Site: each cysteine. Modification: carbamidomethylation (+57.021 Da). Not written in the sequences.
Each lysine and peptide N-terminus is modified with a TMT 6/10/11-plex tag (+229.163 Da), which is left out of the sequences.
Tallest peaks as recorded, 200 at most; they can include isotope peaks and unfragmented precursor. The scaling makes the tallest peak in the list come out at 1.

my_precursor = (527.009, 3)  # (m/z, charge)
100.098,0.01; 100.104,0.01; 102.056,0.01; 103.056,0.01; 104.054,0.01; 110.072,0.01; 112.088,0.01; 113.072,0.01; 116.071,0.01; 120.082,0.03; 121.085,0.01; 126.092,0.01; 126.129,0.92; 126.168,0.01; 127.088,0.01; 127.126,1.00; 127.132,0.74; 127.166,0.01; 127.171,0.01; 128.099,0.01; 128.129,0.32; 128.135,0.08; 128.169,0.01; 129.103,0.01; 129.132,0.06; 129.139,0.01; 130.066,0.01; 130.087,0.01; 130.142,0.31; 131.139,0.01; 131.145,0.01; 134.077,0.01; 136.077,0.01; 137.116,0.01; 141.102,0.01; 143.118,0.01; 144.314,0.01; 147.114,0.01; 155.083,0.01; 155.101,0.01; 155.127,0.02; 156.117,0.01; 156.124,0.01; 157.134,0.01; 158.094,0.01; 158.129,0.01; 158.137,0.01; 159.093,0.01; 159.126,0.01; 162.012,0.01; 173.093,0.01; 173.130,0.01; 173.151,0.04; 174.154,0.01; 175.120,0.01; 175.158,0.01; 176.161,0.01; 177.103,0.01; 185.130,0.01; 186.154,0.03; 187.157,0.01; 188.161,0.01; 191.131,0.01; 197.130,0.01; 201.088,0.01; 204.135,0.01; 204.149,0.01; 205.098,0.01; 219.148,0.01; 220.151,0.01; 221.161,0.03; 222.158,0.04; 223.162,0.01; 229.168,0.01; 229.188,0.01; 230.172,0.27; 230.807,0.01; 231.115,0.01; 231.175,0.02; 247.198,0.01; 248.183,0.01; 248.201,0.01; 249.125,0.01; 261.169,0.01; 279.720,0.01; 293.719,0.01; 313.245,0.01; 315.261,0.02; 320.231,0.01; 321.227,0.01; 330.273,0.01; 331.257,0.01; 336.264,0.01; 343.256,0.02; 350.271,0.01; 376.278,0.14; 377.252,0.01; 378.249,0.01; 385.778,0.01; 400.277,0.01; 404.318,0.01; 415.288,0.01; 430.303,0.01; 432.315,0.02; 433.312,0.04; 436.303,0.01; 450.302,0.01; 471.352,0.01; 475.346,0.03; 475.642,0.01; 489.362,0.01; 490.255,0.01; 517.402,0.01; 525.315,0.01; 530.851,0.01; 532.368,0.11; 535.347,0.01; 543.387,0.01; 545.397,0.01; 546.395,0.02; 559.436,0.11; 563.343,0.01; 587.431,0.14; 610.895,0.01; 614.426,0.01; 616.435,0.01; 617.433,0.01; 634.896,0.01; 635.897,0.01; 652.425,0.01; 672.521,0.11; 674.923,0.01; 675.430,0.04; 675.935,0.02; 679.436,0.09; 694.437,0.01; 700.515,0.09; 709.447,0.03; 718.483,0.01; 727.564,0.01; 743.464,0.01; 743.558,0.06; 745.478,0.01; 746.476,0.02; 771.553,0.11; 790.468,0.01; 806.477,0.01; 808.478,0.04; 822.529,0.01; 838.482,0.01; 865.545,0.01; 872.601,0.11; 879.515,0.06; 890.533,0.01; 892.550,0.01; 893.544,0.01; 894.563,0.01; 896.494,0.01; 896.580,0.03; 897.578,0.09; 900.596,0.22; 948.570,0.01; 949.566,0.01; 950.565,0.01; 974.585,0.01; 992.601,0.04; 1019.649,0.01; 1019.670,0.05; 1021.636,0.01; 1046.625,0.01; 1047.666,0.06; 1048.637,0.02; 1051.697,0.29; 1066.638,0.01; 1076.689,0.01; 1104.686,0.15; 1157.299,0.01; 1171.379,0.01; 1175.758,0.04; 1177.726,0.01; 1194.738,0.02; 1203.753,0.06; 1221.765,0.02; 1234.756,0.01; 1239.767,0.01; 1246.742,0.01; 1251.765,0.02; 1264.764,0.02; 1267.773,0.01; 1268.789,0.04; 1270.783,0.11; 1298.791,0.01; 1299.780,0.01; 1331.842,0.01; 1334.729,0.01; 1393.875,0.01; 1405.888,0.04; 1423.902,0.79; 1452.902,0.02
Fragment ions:
* 102.06 = imm. E
* 120.08 = imm. F
* 121.09 = imm. F iso1
* 126.13 = reporter ion
* 127.13 = reporter ion
* 127.13 = reporter ion
* 128.13 = reporter ion
* 128.14 = reporter ion
* 129.13 = reporter ion
* 129.14 = reporter ion
* 130.14 = reporter ion
* 131.14 = reporter ion
* 131.15 = reporter ion
* 230.17 = cleaved tag
* 231.18 = cleaved tag iso1
* 376.28 = y1
* 475.35 = y2
* 532.37 = y3
* 559.44 = a1
* 587.43 = b1
* 672.52 = a2
* 679.44 = y4
* 700.52 = b2
* 743.56 = a3
* 771.55 = b3
* 790.47 = y5-H2O
* 808.48 = y5
* 872.60 = a4
* 879.52 = y6
* 900.60 = b4
* 974.59 = y7-H2O
* 992.60 = y7
* 1019.67 = a5
* 1047.67 = b5
* 1076.69 = a6
* 1104.69 = b6
* 1175.76 = a7
* 1203.75 = b7
Likeliest peptide: KIAEFGVK
How sure: 99%
Molecular formula: C66[13C]12H130N13[15N]3O17
Calculated monoisotopic mass: 1578.0113 Da
Share of listed intensity explained: 69%
Protein's organism: Cupriavidus necator
Neutral mass: 1578.005 Da
Order taken from the database: none

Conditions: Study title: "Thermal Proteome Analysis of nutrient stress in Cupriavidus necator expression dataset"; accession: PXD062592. The origin of the sample is Cupriavidus necator H16. Experimental condition: strain: H16; material: cells. The protease used was trypsin. Instrument: Q Exactive. Multiply charged fragments may be listed at their singly charged m/z, since the data were charge-deconvoluted.